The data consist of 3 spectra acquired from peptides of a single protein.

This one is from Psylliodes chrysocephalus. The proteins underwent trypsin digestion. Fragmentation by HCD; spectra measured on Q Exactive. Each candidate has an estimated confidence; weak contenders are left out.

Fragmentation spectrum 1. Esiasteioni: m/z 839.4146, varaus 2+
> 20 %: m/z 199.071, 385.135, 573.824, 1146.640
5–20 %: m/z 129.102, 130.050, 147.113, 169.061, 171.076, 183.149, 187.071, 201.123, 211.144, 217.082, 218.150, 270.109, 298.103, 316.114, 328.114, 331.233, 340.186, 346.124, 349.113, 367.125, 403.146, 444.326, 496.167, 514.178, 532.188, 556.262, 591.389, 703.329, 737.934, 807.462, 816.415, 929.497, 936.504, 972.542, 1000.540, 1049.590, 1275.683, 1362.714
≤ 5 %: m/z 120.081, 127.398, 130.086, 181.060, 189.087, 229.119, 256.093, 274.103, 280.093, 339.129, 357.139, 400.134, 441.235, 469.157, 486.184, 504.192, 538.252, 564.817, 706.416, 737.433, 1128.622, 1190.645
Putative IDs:
1. EGESEPLETDFILAK 0.99
Peak labels: 120.081 [Imm-F] | 129.102 [y1-H2O] | 130.086 [y1-NH3] | 147.113 [y1] | 169.061 [b2-H2O] | 183.149 [int PL-CO] | 187.071 [b2] | 189.087 [int ES-CO] | 199.071 [int ES-H2O] | 201.123 [y2-NH3] | 211.144 [int PL] | 217.082 [int ES] | 218.150 [y2] | 256.093 [int GES-H2O] | 274.103 [int GES] | 298.103 [b3-H2O] | 316.114 [b3] | 328.114 [int ESE-H2O] | 331.233 [y3] | 340.186 [int EPL] | 346.124 [int ESE] | 385.135 [b4-H2O] | 403.146 [b4] | 441.235 [int PLET] | 504.192 [a5] | 514.178 [b5-H2O] | 532.188 [b5] | 556.262 [int PLETD] | 564.817 [y10-H2O²⁺] | 573.824 [y10²⁺] | 591.389 [y5] | 703.329 [int PLETDF] | 706.416 [y6] | 807.462 [y7] | 936.504 [y8] | 1049.590 [y9] | 1128.622 [y10-H2O] | 1146.640 [y10] | 1275.683 [y11] | 1362.714 [y12]

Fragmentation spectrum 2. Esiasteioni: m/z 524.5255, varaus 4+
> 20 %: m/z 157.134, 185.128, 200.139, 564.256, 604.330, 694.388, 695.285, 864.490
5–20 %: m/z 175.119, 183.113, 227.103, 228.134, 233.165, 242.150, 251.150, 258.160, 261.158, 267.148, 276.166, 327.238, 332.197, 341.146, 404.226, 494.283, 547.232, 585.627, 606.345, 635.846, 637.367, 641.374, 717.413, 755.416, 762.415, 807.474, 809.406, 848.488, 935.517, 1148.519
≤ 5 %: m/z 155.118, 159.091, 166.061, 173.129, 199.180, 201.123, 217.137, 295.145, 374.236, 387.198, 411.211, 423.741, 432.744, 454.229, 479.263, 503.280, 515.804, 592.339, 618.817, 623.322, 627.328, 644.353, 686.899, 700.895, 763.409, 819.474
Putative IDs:
1. NIIHLDIKPENIMC(+57.02)QTR 0.99
Peak labels: 175.119 [y1] | 200.139 [a2] | 228.134 [b2] | 276.166 [y2] | 341.146 [int PEN] | 387.198 [y3-NH3] | 404.226 [y3] | 454.229 [int PENI] | 479.263 [int IHLD] | 547.232 [y4-NH3] | 564.256 [y4] | 585.627 [y14³⁺] | 623.322 [y15³⁺] | 635.846 [b11-NH3²⁺] | 644.353 [b11²⁺] | 700.895 [b12²⁺] | 809.406 [y13²⁺] | 819.474 [b7] | 1148.519 [y9]
Likely interfering peptide: AIGIGSYLVR [z=2] - 185.128 [b2] | 242.150 [b3] | 637.367 [y5] | 694.388 [y6] | 807.474 [y7] | 864.490 [y8]

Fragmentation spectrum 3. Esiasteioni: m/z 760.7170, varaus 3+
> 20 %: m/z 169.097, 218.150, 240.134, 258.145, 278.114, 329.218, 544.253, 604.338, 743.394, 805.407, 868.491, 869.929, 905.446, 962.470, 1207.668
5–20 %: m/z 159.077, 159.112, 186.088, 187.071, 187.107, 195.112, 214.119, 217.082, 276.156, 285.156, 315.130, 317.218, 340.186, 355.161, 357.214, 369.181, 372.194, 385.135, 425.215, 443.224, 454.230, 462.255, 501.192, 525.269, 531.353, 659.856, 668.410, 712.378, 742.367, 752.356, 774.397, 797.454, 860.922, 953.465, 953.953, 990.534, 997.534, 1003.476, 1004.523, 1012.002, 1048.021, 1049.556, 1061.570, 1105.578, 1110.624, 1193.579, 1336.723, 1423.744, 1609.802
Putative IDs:
1. VSAVNAEGESEPLEAEHTIVAK 0.99
Peak labels: 159.077 [int SA] | 159.112 [y3²⁺] | 169.097 [b2-H2O] | 186.088 [int NA] | 187.071 [int EG] | 187.107 [b2] | 214.119 [int VN] | 217.082 [int ES] | 218.150 [y2] | 240.134 [b3-H2O] | 258.145 [b3] | 285.156 [int AVN] | 315.130 [int NAE] | 317.218 [y3] | 329.218 [a4] | 340.186 [int EPL] | 357.214 [b4] | 454.230 [b5-NH3] | 525.269 [b6-NH3] | 531.353 [y5] | 604.338 [y11²⁺] | 659.856 [y12-H2O²⁺] | 668.410 [y6] | 712.378 [y13²⁺] | 797.454 [y7] | 805.407 [y15²⁺] | 860.922 [y16-H2O²⁺] | 868.491 [y8] | 869.929 [y16²⁺] | 905.446 [y17²⁺] | 953.465 [y18-H2O²⁺] | 953.953 [y18-NH3²⁺] | 962.470 [y18²⁺] | 997.534 [y9] | 1012.002 [y19²⁺] | 1110.624 [y10] | 1207.668 [y11] | 1336.723 [y12] | 1423.744 [y13] | 1609.802 [y15]

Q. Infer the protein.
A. non-specific serine/threonine protein kinase (PSYICH_LOCUS4557, A0A9P0CR31).